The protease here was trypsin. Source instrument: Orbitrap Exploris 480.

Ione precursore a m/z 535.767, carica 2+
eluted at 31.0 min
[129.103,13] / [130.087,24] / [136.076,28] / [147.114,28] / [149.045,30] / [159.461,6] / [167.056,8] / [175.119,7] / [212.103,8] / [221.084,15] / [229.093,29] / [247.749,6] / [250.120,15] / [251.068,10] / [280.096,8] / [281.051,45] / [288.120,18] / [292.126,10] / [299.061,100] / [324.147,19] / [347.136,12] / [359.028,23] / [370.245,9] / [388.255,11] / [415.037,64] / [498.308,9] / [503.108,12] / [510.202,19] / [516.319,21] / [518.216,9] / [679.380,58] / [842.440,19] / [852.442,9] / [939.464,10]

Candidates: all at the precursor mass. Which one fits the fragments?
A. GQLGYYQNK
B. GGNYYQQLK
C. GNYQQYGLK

Answer: B
Count the b and y ions that match: 1 for A, 6 for B and 1 for C.

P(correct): 0.99
Fragment annotation:
* 129.103 = y_1-H2O
* 130.087 = y_1-NH3
* 136.076 = Imm-Y
* 147.114 = y_1
* 229.093 = b_3
* 370.245 = y_3-H2O
* 388.255 = y_3
* 498.308 = y_4-H2O
* 516.319 = y_4
* 679.380 = y_5
* 842.440 = y_6
* 939.464 = y_7-NH3